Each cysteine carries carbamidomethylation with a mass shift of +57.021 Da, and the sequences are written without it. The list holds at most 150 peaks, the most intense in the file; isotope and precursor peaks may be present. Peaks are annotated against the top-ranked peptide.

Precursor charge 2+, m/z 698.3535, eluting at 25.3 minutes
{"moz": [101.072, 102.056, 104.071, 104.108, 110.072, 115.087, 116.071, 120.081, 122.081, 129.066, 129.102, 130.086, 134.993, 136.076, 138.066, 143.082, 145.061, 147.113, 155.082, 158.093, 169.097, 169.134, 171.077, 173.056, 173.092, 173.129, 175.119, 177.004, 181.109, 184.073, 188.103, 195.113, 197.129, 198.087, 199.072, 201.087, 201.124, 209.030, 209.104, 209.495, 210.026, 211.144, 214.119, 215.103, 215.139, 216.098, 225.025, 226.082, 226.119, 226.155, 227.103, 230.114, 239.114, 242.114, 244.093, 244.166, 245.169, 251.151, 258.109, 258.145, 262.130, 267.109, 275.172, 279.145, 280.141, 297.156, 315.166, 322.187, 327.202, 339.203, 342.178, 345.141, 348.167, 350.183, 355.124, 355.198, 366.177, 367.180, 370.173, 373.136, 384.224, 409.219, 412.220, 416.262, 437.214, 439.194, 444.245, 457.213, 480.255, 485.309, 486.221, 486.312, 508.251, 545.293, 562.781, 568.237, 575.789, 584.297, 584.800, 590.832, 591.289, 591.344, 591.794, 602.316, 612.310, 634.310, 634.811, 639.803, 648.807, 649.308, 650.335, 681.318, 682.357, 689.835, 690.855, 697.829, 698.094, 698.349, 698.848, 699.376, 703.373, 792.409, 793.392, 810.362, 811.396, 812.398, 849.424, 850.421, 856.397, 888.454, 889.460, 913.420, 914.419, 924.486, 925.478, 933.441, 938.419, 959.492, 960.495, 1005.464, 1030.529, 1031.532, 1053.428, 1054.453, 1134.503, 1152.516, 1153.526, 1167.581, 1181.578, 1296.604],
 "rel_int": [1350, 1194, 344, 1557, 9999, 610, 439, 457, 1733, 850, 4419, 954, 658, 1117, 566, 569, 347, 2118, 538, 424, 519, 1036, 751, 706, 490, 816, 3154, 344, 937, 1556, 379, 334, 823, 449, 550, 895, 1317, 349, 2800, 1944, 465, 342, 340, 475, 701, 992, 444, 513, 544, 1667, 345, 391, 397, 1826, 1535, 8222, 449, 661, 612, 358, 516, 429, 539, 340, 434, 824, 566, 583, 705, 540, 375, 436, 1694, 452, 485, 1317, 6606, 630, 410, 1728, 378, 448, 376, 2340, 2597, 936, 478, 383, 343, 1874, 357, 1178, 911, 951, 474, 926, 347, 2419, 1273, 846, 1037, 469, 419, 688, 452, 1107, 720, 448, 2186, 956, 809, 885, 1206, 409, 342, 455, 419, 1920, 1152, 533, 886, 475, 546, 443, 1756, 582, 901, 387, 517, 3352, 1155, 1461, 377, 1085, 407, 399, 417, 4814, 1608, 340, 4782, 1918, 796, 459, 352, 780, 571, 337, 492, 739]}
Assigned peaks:
y(1) 175.119
y(3) 416.262
y(6) 703.373
y(8) 888.454
y(9) 959.492
y(10) 1030.529
y(11) 1167.581
y(11)^2 584.297
b(3) 366.177
b(4) 437.214
b(5) 508.251
y(1)-17 158.093
y(11)-17^2 575.789
b(3)-18 348.167
a(2) 201.124
a(4) 409.219
a(5) 480.255
p-17^2 689.835
p^2 698.349
int(HAA) 280.141
int(LHA) 322.187
immonium Q 101.072
immonium H 110.072
b(3) 13C 367.180
y(11)^2 13C 584.800
p^2 13C 698.848
y(8) 13C 889.460
y(9) 13C 960.495
y(10) 13C 1031.532
First choice: DLHAAGQTADQIR, 99%
PTMs: none
Molecular formula: C57H94N20O21
Theoretical neutral mass: 1394.6902 Da
Matched intensity: 37%

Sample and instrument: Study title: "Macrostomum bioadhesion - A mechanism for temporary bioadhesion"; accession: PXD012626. Sample origin: Macrostomum lignano. Experimental condition: strain: DV1. Protease used: trypsin. Measured on Q Exactive (HCD).